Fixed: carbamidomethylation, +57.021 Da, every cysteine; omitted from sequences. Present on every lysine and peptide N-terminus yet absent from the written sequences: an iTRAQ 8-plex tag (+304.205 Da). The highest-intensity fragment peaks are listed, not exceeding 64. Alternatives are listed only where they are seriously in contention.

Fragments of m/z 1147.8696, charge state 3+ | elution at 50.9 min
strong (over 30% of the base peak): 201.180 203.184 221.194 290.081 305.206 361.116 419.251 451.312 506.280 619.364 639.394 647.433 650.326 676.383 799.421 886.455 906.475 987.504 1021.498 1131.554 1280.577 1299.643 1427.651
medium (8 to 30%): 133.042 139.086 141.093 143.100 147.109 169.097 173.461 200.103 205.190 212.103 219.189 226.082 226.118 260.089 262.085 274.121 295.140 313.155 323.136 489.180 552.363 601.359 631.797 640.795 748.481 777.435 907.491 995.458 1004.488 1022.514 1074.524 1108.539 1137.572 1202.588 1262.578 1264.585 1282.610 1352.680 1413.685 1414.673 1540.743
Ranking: {"NSLGTEDSGDFICEAQNPAGSTSCSTK": "99%"}
PTMs: only the fixed ones
Molecular formula: C126[13C]14H225N39[15N]2O55S2
Calculated mass: 3440.5922 Da
Precursor error: -1.5 ppm
Intensity explained: 70%
Bond coverage: 22 of 26
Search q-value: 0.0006
Neutral mass: 3440.587 Da
Peptide ends: one end was not made by the enzyme
Order taken from the database: G9-D10, C13-Q16
Peaks accounted for:
451.312	y1
552.363	y2
639.394	y3
799.421	y4
886.455	y5
987.504	y6
1074.524	y7
1131.554	y8
1202.588	y9
1299.643	y10
650.326	y10²⁺
1413.685	y11
419.251	b1
506.280	b2
619.364	b3
676.383	b4
777.435	b5
906.475	b6
1021.498	b7
1108.539	b8
1280.577	b10
1427.651	b11
1540.743	b12
1282.610	y10-NH3
601.359	b3-H2O
1004.488	b7-NH3
1262.578	b10-H2O
169.097	internal PA
200.103	internal AQ
212.103	internal NP
226.118	internal PAG
262.085	internal CE-CO
274.121	internal IC
290.081	internal CE
361.116	internal CEA
133.042	immonium C(cam)

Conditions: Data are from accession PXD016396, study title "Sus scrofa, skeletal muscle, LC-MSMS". Organism(s): Sus scrofa domesticus. The sample: run type: fraction series; strain: Duroc x Landrace x Large White crossbred; material: longissimus dorsi skeletal muscle; multiplexed diets: control (1.31% lysine), lysine deficiency (0.83% lysine), lysine rescue, pooled reference; fraction: 8. The digesting enzyme was trypsin. Spectra from Orbitrap Fusion, fragmentation method HCD.